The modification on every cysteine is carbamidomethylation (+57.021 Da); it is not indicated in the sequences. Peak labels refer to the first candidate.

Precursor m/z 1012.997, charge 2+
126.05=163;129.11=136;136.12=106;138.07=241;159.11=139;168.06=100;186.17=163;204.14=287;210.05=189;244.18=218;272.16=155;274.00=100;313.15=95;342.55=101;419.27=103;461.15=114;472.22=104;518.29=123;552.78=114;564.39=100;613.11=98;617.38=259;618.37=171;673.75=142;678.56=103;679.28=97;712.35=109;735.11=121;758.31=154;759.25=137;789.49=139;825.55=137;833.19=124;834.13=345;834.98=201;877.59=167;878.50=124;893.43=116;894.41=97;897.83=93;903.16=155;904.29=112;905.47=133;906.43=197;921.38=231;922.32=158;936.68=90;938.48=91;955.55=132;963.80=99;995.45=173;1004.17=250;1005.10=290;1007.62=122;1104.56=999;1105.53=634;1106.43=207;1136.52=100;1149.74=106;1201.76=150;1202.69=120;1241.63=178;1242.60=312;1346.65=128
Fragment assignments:
- y3 +FPR, 419.27
- y4 +V, 518.29
- y5 +V, 617.38
- y7 +GD, 789.49
- y9 +FA, 1007.62
- y10 +P, 1104.56
- y10 2+, 552.78
- y11 +H, 1241.63
- y12 2+ +N, 678.56
- y15 2+ +PVD, 834.13
- b9, 921.38
- a3, 244.18
- a9, 893.43
- y2 or b3, 272.16
- y16 2+ or b17 2+, 877.59
- precursor-H2O 2+, 1004.17
- b9 M+1, 922.32
- y10 M+1, 1105.53
Proposed peptide: VN[Deamidated]GSPVDNHPFAGDVVFPR
Conf.: very likely, 85%
Runners-up: VNGSPVDN[Deamidated]HPFAGDVVFPR (long shot, 10%)
The site of the modification is ambiguous.
Molecular formula: C91H133N25O28; Explained intensity: 40%; Backbone bonds with an ion: 9 of 18; Source protein: Neural cell adhesion molecule L1-like protein (CHL1, O00533); Residues: 366-384; Species: Homo sapiens; Measured neutral mass: 2023.979 Da; Order taken from the database: V1-S4, P5-D7, F11-A12, G13-D14, F17-R19

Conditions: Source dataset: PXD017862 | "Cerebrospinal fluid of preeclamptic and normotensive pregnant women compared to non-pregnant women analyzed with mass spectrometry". The sample originates from Homo sapiens. Sample details: material: cerebrospinal fluid. The protein sample was treated with trypsin for digestion. Setup: Orbitrap Fusion Lumos, HCD. Fragment m/z values are accurate only to about 0.5.